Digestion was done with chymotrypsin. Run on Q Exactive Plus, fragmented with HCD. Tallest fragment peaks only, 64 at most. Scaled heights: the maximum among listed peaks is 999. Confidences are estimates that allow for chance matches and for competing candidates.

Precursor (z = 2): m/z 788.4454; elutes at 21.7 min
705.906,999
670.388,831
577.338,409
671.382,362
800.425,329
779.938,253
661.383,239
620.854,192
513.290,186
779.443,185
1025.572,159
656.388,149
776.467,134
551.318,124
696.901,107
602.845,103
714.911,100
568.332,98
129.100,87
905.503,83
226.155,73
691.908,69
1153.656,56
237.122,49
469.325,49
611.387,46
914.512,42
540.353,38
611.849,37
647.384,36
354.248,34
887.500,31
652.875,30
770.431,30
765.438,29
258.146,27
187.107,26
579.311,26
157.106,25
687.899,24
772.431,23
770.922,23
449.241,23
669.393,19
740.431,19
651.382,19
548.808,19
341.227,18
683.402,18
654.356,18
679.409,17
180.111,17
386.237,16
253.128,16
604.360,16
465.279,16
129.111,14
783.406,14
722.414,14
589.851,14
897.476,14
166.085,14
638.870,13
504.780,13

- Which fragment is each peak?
  166.085 [y1], 237.122 [y2], 551.318 [y5], 679.409 [y6], 776.467 [y7], 905.503 [y8], 341.227 [b3], 469.325 [b4], 671.382 [b6], 800.425 [b7], 897.476 [b8], 449.241 [b8(2+)], 1025.572 [b9], 513.290 [b9(2+)], 1153.656 [b10], 577.338 [b10(2+)], 620.854 [b11(2+)], 670.388 [b12(2+)], 705.906 [b13(2+)], 887.500 [y8-18], 654.356 [b6-17], 783.406 [b7-17], 504.780 [b9-17(2+)], 568.332 [b10-18(2+)], 611.849 [b11-18(2+)], 661.383 [b12-18(2+)], 696.901 [b13-18(2+)], 772.431 [a7], 779.443 [p-18(2+)], 779.938 [p-17(2+)], 187.107 [internal SV], 226.155 [internal PK], 258.146 [internal SVA], 354.248 [internal PKK], 386.237 [internal KSVA], 540.353 [internal PKKSV], 611.387 [internal PKKSVA]

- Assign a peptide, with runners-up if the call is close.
  RLAKSDEPKKSVAF
Chance of being right: 0.99

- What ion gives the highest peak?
  That's b13(2+) at m/z 705.906, in other words the first 13 residues (RLAKSDEPKKSVA), charge 2+.

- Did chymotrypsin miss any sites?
  Missed after L2; count 1.

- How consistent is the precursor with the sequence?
  Taking 788.4463 as the calculated m/z, the error equals -1.1 ppm.

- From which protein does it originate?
  Histone H1.0 (H1-0, P07305), residues 94 to 107.